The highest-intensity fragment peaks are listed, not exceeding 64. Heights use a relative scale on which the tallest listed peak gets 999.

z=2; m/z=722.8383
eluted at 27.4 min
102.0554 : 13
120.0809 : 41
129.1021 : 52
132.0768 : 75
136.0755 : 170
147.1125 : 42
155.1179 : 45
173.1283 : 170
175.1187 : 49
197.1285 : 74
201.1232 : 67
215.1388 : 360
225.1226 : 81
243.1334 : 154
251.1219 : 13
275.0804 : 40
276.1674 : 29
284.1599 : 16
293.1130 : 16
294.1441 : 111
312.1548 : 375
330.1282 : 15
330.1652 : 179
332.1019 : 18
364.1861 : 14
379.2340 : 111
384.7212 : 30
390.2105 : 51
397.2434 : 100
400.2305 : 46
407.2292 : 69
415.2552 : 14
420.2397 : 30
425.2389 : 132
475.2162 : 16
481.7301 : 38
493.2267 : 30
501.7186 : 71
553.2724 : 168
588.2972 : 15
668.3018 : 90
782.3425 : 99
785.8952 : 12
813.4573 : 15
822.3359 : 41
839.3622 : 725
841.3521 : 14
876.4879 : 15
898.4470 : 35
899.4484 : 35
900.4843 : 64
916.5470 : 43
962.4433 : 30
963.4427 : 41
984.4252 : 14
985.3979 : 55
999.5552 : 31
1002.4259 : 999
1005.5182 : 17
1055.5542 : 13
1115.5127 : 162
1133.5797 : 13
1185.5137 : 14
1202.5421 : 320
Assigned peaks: y1 +R 175.1187, y2 +T 276.1674, y3 +N 390.2105, y4 +Y 553.2724, y5 +D 668.3018, y6 +N 782.3425, y7 +G 839.3622, y8 +Y 1002.4259, y8++ 501.7186, y9 +I 1115.5127, y10 +S 1202.5421, b2 +EL 243.1334, b3 +S 330.1652, y7-NH3 822.3359, y8-H2O 984.4252, y8-NH3 985.3979, y10-NH3 1185.5137, b2-H2O 225.1226, b3-H2O 312.1548, b4-H2O 425.2389, b5-H2O 588.2972, a1 102.0554, a2 215.1388, internal LS-CO 173.1283, internal LS 201.1232, internal SIY 364.1861, imm(Y) 136.0755
Sequences that fit:
#1 ELSIYGNDYNTR: 0.99
Monoisotopic mass: 1443.6630 Da; Mass error: -0.7 ppm; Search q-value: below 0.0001; Protein: UDP-glucose 4-epimerase (NEZAVI_LOCUS3989, A0A9P0E6S4); Precursor neutral mass: 1443.662 Da; Order not fixed by the main ion series: E1-L2

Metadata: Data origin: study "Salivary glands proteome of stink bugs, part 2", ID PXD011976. Sample organism: Nezara viridula. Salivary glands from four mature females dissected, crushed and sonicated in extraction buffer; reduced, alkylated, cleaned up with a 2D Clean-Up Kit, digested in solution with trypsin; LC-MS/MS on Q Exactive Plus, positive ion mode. Experimental condition: material: salivary glands; sex and stage: mature female; extract: soluble protein extract, trypsin digest. enzyme=trypsin. The measurements were made on Q Exactive Plus.